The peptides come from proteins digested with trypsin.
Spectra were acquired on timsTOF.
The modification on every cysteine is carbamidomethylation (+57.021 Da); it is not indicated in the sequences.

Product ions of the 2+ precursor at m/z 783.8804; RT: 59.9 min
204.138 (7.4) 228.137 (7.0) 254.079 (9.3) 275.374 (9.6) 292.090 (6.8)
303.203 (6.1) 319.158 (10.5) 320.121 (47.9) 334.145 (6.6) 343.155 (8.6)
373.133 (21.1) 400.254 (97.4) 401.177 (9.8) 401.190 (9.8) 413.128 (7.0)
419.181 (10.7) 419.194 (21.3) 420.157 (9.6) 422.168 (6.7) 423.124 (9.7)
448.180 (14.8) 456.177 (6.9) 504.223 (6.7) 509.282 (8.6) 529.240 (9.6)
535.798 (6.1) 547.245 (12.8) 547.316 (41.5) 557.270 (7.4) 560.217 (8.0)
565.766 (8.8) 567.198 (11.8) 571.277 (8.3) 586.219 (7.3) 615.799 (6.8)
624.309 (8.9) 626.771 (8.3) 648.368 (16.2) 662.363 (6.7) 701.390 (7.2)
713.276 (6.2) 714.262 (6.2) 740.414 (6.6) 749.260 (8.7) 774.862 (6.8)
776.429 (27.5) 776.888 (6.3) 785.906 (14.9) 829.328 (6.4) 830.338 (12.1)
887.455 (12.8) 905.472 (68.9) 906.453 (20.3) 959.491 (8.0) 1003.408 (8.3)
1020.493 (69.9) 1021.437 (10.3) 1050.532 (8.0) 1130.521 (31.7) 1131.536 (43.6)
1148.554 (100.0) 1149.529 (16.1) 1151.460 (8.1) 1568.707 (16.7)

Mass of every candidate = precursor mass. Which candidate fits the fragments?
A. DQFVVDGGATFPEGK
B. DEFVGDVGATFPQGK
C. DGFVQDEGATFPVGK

Answer: C, DGFVQDEGATFPVGK.

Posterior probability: 90%
Assigned peaks: 204.138 [y2] | 303.203 [y3] | 400.254 [y4] | 547.316 [y5] | 648.368 [y6] | 776.429 [y8] | 905.472 [y9] | 1020.493 [y10] | 1148.554 [y11] | 624.309 [y12²⁺] | 320.121 [b3] | 419.194 [b4] | 547.245 [b5] | 701.390 [y7-H2O] | 887.455 [y9-H2O] | 1131.536 [y11-NH3] | 615.799 [y12-NH3²⁺] | 401.177 [b4-H2O] | 529.240 [b5-H2O] | 830.338 [b8-H2O] | 1003.408 [b10-NH3] | 774.862 [precursor-H2O²⁺] | 373.133 [internal-QDE]